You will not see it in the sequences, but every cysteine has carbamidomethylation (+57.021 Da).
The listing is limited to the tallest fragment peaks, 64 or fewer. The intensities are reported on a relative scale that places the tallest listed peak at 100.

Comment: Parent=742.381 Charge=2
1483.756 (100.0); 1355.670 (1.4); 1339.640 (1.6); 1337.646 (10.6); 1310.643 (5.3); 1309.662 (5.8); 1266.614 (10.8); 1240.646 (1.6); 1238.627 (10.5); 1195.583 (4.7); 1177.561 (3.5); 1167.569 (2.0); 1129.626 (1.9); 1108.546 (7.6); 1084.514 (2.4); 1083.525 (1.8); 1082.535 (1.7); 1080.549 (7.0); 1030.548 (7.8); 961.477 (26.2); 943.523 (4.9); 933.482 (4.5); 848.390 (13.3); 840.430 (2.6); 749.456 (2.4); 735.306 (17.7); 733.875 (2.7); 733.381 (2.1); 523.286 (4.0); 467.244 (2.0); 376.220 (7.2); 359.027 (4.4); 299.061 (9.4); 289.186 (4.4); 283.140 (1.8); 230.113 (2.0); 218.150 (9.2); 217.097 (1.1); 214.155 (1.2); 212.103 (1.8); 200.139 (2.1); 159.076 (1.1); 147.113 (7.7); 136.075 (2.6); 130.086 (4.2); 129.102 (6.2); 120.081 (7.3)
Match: YNREGDLLFSAAK
Confidence in the match: almost certain
Other contenders: -
PTMs: none
Chemical formula: C66H102N18O21
Calculated monoisotopic mass: 1482.7467 Da
Share of listed intensity explained: 81%
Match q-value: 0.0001
Order not fixed by the main ion series: Y1-D6
Fragment assignments: 120.08 -> imm. F, 129.10 -> y1-H2O, 130.09 -> y1-NH3, 136.08 -> imm. Y, 147.11 -> y1, 159.08 -> internal SA, 200.14 -> y2-H2O, 212.10 -> internal SAA-H2O, 218.15 -> y2, 230.11 -> internal SAA, 289.19 -> y3, 376.22 -> y4, 523.29 -> y5, 733.38 -> precursor-H2O++, 733.88 -> precursor-NH3++, 735.31 -> b6, 749.46 -> y7, 848.39 -> b7, 933.48 -> a8, 961.48 -> b8, 1080.55 -> a9, 1108.55 -> b9, 1177.56 -> b10-H2O, 1195.58 -> b10, 1266.61 -> b11, 1309.66 -> a12, 1337.65 -> b12, 1483.76 -> precursor

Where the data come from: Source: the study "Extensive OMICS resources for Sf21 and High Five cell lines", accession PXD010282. Species listed for the study: Spodoptera frugiperda and Trichoplusia ni. Sample conditions: strain: High Five; material: cells; extract: tryptic peptides, high pH reversed-phase prefractionated; method: MaxQuant Andromeda peak list, HCD FTMS. The peptides come from proteins digested with trypsin. Fragment m/z values are singly charged equivalents where a charge could be assigned, and as recorded otherwise.